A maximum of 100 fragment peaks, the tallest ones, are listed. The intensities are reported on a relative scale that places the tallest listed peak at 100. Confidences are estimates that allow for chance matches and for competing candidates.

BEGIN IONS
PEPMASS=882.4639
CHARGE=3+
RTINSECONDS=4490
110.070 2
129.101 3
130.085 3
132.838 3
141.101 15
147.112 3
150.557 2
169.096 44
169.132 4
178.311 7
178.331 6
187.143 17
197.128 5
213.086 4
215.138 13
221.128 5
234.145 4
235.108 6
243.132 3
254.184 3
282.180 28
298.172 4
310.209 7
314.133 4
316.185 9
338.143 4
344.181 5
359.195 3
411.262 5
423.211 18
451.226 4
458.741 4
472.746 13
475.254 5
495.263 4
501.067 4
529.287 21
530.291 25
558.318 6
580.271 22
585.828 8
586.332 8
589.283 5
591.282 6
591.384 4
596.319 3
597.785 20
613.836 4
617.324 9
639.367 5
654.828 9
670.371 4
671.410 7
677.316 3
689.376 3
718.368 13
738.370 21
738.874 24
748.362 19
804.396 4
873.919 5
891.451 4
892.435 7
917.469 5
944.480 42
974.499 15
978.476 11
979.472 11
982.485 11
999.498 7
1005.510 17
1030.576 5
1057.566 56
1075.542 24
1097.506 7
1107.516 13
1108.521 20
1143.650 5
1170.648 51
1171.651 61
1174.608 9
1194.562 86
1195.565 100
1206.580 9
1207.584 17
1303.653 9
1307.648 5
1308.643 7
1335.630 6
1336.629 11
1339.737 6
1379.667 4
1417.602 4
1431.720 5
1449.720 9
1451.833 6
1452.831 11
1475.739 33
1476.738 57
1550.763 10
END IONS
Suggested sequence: IEHAEPAPVLIPALPDTYTSPAQSK, 0.99
Modifications: none
Elemental formula: C120H189N29O38
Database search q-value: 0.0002
Order not fixed by the main ion series: I1-E2, H3-A4, P12-A13, T17-Y18, P21-Q23
Peak assignments:
110.070: H immonium
129.101: y1-H2O
130.085: y1-NH3
141.101: internal PA-CO
147.112: y1
169.096: internal PA
169.132: internal PV-CO
197.128: internal PV
213.086: internal PD
215.138: a2
234.145: y2
243.132: b2
282.180: internal IPA
310.209: internal PVL
314.133: internal PDT
338.143: internal EHA
423.211: b8++
451.226: b4
472.746: b9++
529.287: b10++
530.291: y5
580.271: b5
585.828: b11++
586.332: b11++ iso1
591.384: internal PAPVLI
597.785: y11++
617.324: y6
677.316: b6
718.368: y7
738.370: y14++
738.874: y14++ iso1
748.362: b7
944.480: b9
982.485: y9
1057.566: b10
1097.506: y10
1170.648: b11
1171.651: b11 iso1
1194.562: y11
1195.565: y11 iso1
1307.648: y12
1308.643: y12 iso1
1451.833: b14
1452.831: b14 iso1
1475.739: y14
1476.738: y14 iso1

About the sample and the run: The study's record names Yarrowia lipolytica and Rhodotorula toruloides. Protease: trypsin. Fragmented using HCD.